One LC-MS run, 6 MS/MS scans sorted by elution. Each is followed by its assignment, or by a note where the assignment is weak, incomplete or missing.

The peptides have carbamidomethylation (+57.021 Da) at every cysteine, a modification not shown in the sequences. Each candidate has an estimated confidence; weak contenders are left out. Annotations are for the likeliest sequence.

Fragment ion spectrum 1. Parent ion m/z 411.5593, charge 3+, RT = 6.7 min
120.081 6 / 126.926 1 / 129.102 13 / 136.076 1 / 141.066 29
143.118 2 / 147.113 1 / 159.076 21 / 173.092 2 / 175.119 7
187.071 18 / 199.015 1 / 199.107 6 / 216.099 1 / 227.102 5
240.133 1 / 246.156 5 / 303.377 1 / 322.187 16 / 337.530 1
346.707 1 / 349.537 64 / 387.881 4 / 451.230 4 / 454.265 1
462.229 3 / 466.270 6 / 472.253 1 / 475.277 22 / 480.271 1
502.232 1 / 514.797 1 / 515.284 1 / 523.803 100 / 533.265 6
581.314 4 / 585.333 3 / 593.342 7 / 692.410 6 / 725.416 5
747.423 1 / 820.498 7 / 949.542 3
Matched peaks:
175.119	y1
322.187	y2
451.230	y3
593.342	y4
692.410	y5
346.707	y5++
820.498	y6
949.542	y7
475.277	y7++
523.803	y8++
349.537	y8+++
581.314	y9++
387.881	y9+++
187.071	b2
466.270	y7-H2O++
514.797	y8-H2O++
515.284	y8-NH3++
159.076	a2
199.107	internal PE-CO
227.102	internal PE
454.265	internal PEKV
725.416	internal PEKVK[Methyl]E
120.081	Imm-F
Assignment: ADPEKVK[Methyl]EFR
Conf.: 85%
Other possibilities: ADPEKVKE[Methyl]FR (5%)
The site of the modification is ambiguous.
Formula: C55H89N15O17 | Theoretical neutral mass: 1231.6561 Da | Backbone bonds with an ion: 9 of 9 | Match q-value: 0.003

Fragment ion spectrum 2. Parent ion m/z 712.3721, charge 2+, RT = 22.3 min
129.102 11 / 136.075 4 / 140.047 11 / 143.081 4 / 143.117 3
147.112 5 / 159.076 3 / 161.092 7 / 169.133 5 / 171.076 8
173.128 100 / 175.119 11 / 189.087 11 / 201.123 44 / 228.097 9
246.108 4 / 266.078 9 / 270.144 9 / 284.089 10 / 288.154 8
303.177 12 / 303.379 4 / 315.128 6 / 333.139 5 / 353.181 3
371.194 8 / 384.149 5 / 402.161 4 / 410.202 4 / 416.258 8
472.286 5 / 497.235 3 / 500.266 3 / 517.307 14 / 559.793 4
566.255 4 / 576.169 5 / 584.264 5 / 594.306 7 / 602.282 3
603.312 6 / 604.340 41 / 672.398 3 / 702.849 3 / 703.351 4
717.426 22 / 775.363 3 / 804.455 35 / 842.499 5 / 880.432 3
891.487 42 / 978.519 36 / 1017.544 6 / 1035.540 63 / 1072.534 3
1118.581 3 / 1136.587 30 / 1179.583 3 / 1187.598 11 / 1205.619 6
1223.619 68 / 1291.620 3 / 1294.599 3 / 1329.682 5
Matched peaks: no assignments
Assignment: unknown

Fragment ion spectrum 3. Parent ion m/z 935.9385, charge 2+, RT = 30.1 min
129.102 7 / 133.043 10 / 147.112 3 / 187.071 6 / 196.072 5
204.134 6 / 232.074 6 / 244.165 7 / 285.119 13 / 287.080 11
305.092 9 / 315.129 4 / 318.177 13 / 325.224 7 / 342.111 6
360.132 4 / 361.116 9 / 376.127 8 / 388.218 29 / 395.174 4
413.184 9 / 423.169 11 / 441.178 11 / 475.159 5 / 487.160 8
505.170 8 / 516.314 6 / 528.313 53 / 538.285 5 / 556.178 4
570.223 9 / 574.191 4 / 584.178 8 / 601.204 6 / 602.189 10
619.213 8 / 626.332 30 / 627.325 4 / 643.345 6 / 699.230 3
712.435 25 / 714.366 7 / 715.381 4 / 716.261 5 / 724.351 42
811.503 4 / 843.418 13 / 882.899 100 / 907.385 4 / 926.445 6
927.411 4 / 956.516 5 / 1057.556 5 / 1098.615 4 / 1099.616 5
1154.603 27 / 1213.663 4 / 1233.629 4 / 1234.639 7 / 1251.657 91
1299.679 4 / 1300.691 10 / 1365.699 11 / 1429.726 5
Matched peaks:
147.112	y1
204.134	y2
318.177	y3
528.313	y5
643.345	y6
843.418	y8
1057.556	y10
1154.603	y11
1251.657	y12
626.332	y12++
1365.699	y13
305.092	b3
376.127	b4
505.170	b5
619.213	b6
716.261	b7
129.102	y1-H2O
1234.639	y12-NH3
287.080	b3-H2O
487.160	b5-H2O
601.204	b6-H2O
602.189	b6-NH3
187.071	internal AD
232.074	internal CA
315.129	internal AEN
361.116	internal CAE
475.159	internal CAEN
538.285	internal PPTIE
133.043	Imm-C(cam)
Assignment: GSCAENPPTIEADPINGK isolated at M+1
Conf.: 99%
Other possibilities: -
Formula: C77H124N22O30S | Theoretical neutral mass: 1868.8574 Da | Backbone bonds with an ion: 12 of 17 | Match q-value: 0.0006

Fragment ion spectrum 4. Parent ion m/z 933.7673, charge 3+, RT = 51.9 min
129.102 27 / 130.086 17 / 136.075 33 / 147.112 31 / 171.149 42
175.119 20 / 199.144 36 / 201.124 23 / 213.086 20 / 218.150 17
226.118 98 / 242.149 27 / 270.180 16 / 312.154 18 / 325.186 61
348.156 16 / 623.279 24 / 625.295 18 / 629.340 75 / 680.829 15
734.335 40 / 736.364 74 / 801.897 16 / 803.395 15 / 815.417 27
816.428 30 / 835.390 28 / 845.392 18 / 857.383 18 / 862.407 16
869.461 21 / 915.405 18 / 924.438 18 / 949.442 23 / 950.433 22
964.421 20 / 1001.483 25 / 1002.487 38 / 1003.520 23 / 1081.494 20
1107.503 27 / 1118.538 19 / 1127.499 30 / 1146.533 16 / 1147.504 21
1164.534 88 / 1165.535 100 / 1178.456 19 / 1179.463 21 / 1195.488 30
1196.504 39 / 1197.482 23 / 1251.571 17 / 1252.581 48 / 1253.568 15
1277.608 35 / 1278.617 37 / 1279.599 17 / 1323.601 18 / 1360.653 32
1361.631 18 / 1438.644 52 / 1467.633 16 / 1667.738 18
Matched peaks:
147.112	y1
734.335	y6
835.390	y7
964.421	y8
1127.499	y9
1438.644	y12
623.279	b5
736.364	b6
1003.520	b9
1118.538	b10
1360.653	b12
680.829	b12++
1081.494	b19++
129.102	y1-H2O
130.086	y1-NH3
1323.601	y11-H2O
815.417	b7-H2O
1253.568	b22-NH3++
312.154	internal PDV
625.295	internal PGIDNQ
136.075	Imm-Y
Assignment: SRYSELPGIDNQPDVYETPDVM[Oxidation]EK isolated at M+1
Conf.: 90%
Other possibilities: -
Formula: C120H184N30O45S | Theoretical neutral mass: 2797.2753 Da | Backbone bonds with an ion: 11 of 23 | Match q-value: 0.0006

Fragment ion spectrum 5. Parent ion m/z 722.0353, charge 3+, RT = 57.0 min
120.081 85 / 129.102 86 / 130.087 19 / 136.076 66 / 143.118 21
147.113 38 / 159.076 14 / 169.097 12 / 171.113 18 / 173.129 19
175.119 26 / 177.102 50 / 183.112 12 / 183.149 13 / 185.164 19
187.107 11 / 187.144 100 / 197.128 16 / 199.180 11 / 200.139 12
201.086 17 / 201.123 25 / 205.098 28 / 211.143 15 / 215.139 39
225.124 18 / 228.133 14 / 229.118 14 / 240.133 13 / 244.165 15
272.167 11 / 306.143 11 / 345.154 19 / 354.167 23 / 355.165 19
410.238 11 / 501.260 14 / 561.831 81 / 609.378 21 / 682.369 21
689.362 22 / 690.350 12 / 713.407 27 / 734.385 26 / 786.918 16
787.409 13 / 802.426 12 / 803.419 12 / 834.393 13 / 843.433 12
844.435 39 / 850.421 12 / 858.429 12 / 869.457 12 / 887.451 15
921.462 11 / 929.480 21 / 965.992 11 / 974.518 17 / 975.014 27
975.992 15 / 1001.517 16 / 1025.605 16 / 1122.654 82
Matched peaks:
147.113	y1
244.165	y4++
713.407	y6
1025.605	y9
1122.654	y10
561.831	y10++
786.918	y14++
844.435	y15++
929.480	y17++
205.098	b2
306.143	b3
129.102	y1-H2O
130.087	y1-NH3
734.385	y13-H2O++
345.154	b4-H2O
177.102	a2
143.118	internal GI-CO
159.076	internal TG
171.113	internal GI
200.139	internal LN-CO
201.123	internal ID-CO
228.133	internal LN
229.118	internal ID
410.238	internal PPSK
120.081	Imm-F
136.076	Imm-Y
Assignment: GFTGIDSAYEPPSKPELNLK isolated at M+1
Conf.: 90%
Other possibilities: -
Formula: C98H151N23O32 | Theoretical neutral mass: 2162.0895 Da | Backbone bonds with an ion: 9 of 19 | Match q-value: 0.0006

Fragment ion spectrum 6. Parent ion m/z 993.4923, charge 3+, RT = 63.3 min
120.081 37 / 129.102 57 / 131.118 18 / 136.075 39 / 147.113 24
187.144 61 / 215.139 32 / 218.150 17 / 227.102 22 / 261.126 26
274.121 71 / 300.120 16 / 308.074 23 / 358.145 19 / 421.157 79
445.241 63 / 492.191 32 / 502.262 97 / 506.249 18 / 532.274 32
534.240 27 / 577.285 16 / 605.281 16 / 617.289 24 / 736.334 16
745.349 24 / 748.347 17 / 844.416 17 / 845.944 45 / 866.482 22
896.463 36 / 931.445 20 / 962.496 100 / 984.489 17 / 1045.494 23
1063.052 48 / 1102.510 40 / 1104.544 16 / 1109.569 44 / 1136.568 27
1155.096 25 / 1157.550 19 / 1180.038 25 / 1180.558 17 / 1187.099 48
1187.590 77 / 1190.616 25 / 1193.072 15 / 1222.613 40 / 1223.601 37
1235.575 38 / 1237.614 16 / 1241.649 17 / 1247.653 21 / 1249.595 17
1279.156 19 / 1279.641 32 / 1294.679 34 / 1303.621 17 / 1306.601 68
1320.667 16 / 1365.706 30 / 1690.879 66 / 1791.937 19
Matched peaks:
502.262	y4
617.289	y5
745.349	y6
844.416	y7
931.445	y8
1045.494	y9
1102.510	y10
1249.595	y11
1306.601	y12
300.120	b3-H2O
120.081	Imm-F
136.075	Imm-Y
Assignment: TSEPGNYGKGNLGLGLIGFGNSVQDPETR isolated at M+1
Conf.: 65%
Other possibilities: TSEPGN[Deamidated]YGKGNLGLGLIGFGNSVQDPETR (15%); TSEPGNYGKGN[Deamidated]LGLGLIGFGNSVQDPETR (10%)
A deamidated peptide is hard to tell from a heavier isotope of the unmodified one.

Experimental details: Digestion: trypsin. Note that fragmentation was by HCD.